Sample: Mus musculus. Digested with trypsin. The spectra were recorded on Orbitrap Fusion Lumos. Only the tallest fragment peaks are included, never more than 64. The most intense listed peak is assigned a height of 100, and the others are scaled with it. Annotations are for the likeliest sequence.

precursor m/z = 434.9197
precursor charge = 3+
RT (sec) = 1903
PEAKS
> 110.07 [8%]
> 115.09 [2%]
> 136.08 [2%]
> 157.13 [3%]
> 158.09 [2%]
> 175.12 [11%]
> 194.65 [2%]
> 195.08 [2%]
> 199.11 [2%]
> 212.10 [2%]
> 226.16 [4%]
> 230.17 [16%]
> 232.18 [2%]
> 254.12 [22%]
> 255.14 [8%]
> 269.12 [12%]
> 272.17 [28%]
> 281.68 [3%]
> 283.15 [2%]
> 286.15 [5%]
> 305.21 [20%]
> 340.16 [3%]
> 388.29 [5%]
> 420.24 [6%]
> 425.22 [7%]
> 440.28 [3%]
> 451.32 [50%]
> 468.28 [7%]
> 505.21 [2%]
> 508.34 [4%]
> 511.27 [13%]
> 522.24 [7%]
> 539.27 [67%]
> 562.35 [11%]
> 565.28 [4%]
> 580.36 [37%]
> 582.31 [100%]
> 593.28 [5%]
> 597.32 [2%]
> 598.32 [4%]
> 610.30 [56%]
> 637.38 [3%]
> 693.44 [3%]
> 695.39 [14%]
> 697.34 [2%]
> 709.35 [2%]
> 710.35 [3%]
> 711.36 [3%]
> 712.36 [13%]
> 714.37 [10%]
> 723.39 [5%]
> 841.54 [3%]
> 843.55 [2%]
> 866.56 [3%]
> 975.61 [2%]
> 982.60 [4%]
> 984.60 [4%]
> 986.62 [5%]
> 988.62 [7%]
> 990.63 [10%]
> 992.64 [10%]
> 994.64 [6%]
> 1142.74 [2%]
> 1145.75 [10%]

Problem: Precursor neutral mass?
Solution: M = (m/z − 1.00728) × 3 = 1301.737 Da.

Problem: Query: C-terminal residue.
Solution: K = lysine.

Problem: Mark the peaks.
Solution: y_1^2 (226.16); b_2-17 (254.12); PGN internal (269.12); y_2-18^2 (281.68); cleaved tag (305.21); PGNA internal (340.16); b_4 (425.22); y_1 (451.32); y_6^2 (468.28); a_5 (511.27); b_5-17 (522.24); b_5 (539.27); y_2-18 (562.35); y_2 (580.36); a_6 (582.31); b_6-17 (593.28); b_6 (610.30); y_3 (693.44); a_7 (695.39); b_7 (723.39)

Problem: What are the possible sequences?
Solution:
- NRPGNALEK[TMTpro] - 0.99

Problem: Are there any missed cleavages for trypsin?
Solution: No, none.

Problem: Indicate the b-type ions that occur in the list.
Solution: b4, b5, b6 and b7.